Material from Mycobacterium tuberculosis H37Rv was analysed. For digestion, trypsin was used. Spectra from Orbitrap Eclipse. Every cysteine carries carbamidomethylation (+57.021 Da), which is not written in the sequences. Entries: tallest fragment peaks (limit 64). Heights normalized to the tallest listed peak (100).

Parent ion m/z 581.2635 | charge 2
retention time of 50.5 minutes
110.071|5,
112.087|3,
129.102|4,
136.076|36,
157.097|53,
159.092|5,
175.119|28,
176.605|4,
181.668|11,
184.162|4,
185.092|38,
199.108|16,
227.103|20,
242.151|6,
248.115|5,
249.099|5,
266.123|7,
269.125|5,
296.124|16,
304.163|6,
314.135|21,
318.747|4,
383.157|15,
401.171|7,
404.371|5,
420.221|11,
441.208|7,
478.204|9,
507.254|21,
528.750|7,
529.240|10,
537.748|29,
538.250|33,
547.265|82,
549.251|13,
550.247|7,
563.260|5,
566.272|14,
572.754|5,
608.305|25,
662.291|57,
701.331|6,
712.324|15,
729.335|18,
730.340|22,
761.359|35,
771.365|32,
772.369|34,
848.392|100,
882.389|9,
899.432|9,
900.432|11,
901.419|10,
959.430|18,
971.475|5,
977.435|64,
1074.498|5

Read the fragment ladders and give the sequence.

For the precursor at m/z 581.2635 in charge state 2+, the neutral mass is 1160.512 Da.

y-ion series, C-terminus onward, starting at 19.018 (water plus a proton):
y1 175.119: +156.101 = R
y2 304.163: +129.044 = E
y4 547.265: +243.102 = a mass that would fit D + K, or D + Q, or E + N, or G + W
y5 662.291: +115.026 = D
y6 761.359: +99.068 = V
y7 848.392: +87.033 = S
y8 977.435: +129.043 = E
y9 1074.498: +97.063 = P
Between the last y ion and the whole peptide (MH+): 87.02 = S

Series: b; read from: N-terminus; start: a proton (1.007):
b2 185.092: +184.085 = a mass that would fit P + S
b3 314.135: +129.043 = E
b4 401.171: +87.036 = S

From these steps alone: SPESVD[gap 243.102]ER.

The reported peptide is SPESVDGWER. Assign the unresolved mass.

243.102: GW, 243.101 by calculation
Total: 1160.510 Da calculated, 1160.512 Da from the precursor.

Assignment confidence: secure
Explained peaks:
- y1, 175.12
- y2, 304.16
- y4, 547.27
- y5, 662.29
- y6, 761.36
- y7, 848.39
- y8, 977.44
- y9, 1074.50
- y9++, 537.75
- b2, 185.09
- b3, 314.14
- b4, 401.17
- y8-H2O, 959.43
- y9-NH3++, 529.24
- b3-H2O, 296.12
- b4-H2O, 383.16
- a2, 157.10
- precursor-NH3++, 572.75
- internal PE-CO, 199.11
- internal PE, 227.10
- imm. R-NH3, 112.09
- imm. W, 159.09
- y9++ isotope, 538.25
Apparently also in the isolation window: QHTGAAYLQYTSGSTR, 3+, precursor 580.95. Ions: b2 266.12, y4 420.22, y5 507.25, b6 566.27, y6 608.31, b7 729.34, y7 771.37